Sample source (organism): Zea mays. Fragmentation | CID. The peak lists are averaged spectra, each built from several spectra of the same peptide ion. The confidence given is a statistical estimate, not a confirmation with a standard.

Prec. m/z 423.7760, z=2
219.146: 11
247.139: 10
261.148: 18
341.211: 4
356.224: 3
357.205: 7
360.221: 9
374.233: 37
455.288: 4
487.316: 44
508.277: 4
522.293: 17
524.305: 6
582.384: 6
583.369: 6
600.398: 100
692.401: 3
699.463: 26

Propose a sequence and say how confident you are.
- FVIILNK (99%)

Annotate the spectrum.
a2 (219.146); b2 (247.139); y2 (261.148); int. ILN (341.211); y3-18 (356.224); y3-17 (357.205); b3 (360.221); y3 (374.233); b4-18 (455.288); y4 (487.316); y5-17 (583.369); y5 (600.398); y6 (699.463)

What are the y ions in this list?
y2, y3, y4, y5 and y6.